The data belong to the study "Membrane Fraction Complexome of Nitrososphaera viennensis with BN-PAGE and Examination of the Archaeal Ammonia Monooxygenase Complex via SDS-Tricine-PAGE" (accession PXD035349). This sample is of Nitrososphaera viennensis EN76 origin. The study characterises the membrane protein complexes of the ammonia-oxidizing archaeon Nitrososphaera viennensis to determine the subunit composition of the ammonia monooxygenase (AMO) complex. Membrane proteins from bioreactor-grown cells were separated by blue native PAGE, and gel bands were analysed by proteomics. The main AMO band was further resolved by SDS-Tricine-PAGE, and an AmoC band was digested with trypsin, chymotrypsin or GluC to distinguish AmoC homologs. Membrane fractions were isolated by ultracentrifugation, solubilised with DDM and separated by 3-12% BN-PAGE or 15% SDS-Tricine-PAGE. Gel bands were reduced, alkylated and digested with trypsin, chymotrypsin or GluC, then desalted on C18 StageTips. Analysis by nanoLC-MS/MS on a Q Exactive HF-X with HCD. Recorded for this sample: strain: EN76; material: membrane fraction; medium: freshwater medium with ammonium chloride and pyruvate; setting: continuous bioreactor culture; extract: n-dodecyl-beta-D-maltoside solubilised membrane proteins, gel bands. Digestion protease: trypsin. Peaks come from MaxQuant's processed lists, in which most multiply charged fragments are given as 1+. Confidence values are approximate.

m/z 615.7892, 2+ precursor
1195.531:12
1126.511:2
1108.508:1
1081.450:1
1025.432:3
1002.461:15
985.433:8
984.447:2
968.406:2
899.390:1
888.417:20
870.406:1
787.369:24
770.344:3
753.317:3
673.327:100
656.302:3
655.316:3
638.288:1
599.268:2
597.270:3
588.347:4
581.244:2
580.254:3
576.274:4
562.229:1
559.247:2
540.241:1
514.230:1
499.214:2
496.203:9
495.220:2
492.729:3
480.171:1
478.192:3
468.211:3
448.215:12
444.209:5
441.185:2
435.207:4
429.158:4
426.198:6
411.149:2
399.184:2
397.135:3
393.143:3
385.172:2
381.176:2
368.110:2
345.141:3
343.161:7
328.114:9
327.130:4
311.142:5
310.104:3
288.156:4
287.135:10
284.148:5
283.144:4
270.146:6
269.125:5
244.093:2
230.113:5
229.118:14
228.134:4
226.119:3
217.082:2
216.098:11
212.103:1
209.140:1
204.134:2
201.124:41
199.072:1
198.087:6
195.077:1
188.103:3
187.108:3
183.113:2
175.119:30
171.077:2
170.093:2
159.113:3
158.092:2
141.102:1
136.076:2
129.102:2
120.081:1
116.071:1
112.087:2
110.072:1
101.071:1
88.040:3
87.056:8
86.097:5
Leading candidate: DLNTNPQGTDR - high
Molecular formula: C48H79N17O21
Monoisotopic mass: 1229.5636 Da
Error: +0.2 ppm
Matched intensity: 69%
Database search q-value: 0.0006
Source protein: Uncharacterized protein (NVIE_016740, A0A060HS03)
Residues: 857-867
Taxon: Nitrososphaera viennensis
Cleavage: one end was not made by the enzyme
Residues whose order the peaks leave open: D1-L2, G8-D10
Fragment annotation: 86.097 imm. L/I, 87.056 imm. N, 88.040 a1, 101.071 imm. Q, 112.087 imm. R-NH3, 158.092 y1-NH3, 175.119 y1, 188.103 internal NT-CO, 198.087 internal NT-H2O, 199.072 internal TD-H2O, 201.124 a2, 212.103 internal NP, 216.098 internal NT, 217.082 internal TD, 226.119 internal PQ, 228.134 internal LN, 229.118 b2, 269.125 internal QGT-H2O, 287.135 internal QGT, 343.161 b3, 426.198 b4-H2O, 444.209 b4, 448.215 y4, 492.729 y9-H2O^2, 499.214 internal PQGTD, 540.241 b5-H2O, 559.247 y5-NH3, 576.274 y5, 656.302 y6-NH3, 673.327 y6, 770.344 y7-NH3, 787.369 y7, 870.406 y8-H2O, 888.417 y8, 984.447 y9-H2O, 985.433 y9-NH3, 1002.461 y9